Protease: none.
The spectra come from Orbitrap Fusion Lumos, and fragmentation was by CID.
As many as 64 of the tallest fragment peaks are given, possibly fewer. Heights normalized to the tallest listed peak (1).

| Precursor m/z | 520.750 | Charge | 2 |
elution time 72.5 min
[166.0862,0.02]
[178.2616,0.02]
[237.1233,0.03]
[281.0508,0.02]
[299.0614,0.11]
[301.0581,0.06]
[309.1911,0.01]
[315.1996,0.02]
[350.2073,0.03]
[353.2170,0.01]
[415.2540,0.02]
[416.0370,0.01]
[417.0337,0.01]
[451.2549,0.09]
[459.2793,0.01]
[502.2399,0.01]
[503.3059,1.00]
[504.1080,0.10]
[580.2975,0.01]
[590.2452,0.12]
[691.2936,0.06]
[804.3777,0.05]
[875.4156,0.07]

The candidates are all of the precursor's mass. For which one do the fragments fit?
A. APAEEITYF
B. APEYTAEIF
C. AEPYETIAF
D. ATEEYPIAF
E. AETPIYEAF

C fits best. Number of matched b and y ions: 2 for A, 3 for B, 9 for C, 6 for D and 4 for E.

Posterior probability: 0.99
Assigned peaks:
b5: 590.2452
y4: 451.2549
b8: 875.4156
b6: 691.2936
b7: 804.3777
y3: 350.2073
y2: 237.1233
y1: 166.0862
y5: 580.2975